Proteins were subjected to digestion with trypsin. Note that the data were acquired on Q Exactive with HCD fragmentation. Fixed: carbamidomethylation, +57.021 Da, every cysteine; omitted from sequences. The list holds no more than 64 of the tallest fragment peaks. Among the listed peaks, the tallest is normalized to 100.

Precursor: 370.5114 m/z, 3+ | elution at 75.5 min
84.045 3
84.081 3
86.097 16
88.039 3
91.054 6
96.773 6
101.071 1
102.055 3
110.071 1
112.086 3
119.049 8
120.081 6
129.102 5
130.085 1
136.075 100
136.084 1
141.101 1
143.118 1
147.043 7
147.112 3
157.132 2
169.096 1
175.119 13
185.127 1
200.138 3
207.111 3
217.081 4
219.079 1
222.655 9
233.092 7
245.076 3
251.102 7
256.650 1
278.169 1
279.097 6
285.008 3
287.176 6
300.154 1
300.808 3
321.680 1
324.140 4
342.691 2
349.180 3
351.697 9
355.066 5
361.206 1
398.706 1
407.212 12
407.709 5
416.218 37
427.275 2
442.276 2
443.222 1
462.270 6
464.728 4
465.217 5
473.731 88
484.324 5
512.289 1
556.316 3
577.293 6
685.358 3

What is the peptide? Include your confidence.
YDEEELRR
Chance of being right: 99%

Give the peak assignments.
- y1, 175.119
- y3(2+), 222.655
- y4(2+), 287.176
- y5(2+), 351.697
- y6(2+), 416.218
- y7(2+), 473.731
- b2, 279.097
- y3-17, 427.275
- y4-17, 556.316
- y4-18(2+), 278.169
- y5-17, 685.358
- y5-18(2+), 342.691
- y6-18(2+), 407.212
- y6-17(2+), 407.709
- y7-18(2+), 464.728
- y7-17(2+), 465.217
- a2, 251.102
- DE-28 internal, 217.081
- DE internal, 245.076
- imm(E-18), 84.045
- imm(L/I), 86.097
- imm(D), 88.039
- imm(E), 102.055
- imm(R-17), 112.086
- imm(Y), 136.075

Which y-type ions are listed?
y1, y3, y4, y5, y6 and y7.